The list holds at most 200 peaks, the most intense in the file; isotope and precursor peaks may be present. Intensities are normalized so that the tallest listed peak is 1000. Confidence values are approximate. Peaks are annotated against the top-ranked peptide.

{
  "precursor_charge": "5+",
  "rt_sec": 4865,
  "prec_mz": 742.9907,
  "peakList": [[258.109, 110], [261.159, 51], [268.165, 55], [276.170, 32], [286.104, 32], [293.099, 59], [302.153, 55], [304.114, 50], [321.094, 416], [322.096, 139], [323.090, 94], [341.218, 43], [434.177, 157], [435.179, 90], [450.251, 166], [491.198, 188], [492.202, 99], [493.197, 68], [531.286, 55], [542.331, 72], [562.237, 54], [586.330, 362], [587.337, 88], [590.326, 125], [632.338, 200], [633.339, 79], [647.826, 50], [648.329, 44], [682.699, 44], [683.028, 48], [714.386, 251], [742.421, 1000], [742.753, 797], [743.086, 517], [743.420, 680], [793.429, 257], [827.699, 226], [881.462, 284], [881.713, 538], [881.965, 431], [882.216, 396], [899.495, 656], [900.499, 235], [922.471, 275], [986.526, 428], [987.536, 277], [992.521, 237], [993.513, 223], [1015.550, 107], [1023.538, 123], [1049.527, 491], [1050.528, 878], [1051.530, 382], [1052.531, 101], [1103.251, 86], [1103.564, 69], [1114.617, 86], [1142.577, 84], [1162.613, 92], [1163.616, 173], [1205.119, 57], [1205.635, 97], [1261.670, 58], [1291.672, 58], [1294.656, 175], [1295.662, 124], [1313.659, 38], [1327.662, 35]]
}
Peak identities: 258.109 b3-H2O+; 268.165 int PAV; 286.104 int SES-H2O; 304.114 int SES; 450.251 y8++; 531.286 y4+; 632.338 y5+; 633.339 y5+ iso1; 682.699 y17+++; 683.028 y17+++ iso1; 714.386 y6-NH3+; 899.495 y8+; 900.499 y8+ iso1; 986.526 y9+; 987.536 y9+ iso1; 1015.550 b18++; 1023.538 y17++; 1114.617 y10+; 1261.670 y11+
Likeliest peptide: STSESFIQHIVSLVHHVKEQYFKSPAVTLNER - 90%
Molecular formula: C167H260N46O50
Intensity explained: 22%
Backbone bonds with an ion: 8 of 31
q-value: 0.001
Source protein: Bcl-2-associated transcription factor 1 (Bclaf1, Q8K019)
Location: 598-629
Order not shown by the fragments: S1-H15, H16-K18, E19-Y21, P25-V27, L29-R32

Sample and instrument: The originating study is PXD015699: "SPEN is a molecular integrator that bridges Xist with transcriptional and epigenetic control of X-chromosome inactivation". The specimen is from Mus musculus. The study asks how the Xist-binding protein SPEN mediates gene silencing during X-chromosome loss of activity in mouse embryos and embryonic stem cells. Proteomics after GFP-trap pull-down from nuclear extracts was used to identify protein partners of SPEN's SPOC domain. Conditions of this sample: material: nuclear extract; extract: GFP-trap immunoprecipitate. Peptides were generated by digestion with trypsin. Peptides were fragmented with HCD and the spectra were recorded on Q Exactive HF-X.